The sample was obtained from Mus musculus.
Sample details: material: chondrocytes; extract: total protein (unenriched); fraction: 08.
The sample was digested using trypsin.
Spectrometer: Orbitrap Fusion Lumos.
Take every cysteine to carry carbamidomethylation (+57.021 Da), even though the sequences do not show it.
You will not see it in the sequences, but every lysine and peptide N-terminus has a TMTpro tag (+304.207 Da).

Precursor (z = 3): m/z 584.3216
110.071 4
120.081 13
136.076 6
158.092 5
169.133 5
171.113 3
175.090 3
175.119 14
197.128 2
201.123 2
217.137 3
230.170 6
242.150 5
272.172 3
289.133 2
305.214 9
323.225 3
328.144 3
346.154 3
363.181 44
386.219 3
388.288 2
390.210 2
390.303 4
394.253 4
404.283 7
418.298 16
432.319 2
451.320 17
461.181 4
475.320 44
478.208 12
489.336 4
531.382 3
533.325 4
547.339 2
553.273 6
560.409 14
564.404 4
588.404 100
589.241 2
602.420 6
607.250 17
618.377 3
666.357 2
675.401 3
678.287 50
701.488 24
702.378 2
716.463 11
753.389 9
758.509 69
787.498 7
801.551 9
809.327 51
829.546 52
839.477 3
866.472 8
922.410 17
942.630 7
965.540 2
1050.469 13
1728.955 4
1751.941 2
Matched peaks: 175.12: y1 +R | 363.18: y3 +GM | 478.21: y4 +D | 607.25: y5 +E | 678.29: y6 +A | 809.33: y7 +M | 922.41: y8 +L | 1050.47: y10 +GA | 418.30: b1 +L | 475.32: b2 +G | 588.40: b3 +L | 701.49: b4 +L | 758.51: b5 +G | 829.55: b6 +A | 942.63: b7 +L | 158.09: y1-NH3 | 289.13: y2-NH3 | 346.15: y3-NH3 | 461.18: y4-NH3 | 589.24: y5-H2O | 390.30: a1 | 560.41: a3 | 801.55: a6 | 171.11: internal-GL | 242.15: internal-LGA | 305.21: cleaved tag
Likeliest peptide: LGLLGALMAEDGMR
Probability: 99%
Lower-ranked matches: none
PTMs: only the fixed ones
Chemical formula: C69[13C]7H132N18[15N]2O22S2
Theoretical neutral mass: 1749.9442 Da
Precursor error: -0.7 ppm
Explained intensity: 77%
Bonds covered: 12 of 13
Protein: Sentrin-specific protease 3 (Senp3, Q9EP97)
Position in protein: 191-204
Species: Mus musculus
Precursor neutral mass: 1749.943 Da
Order not fixed by the main ion series: G12-M13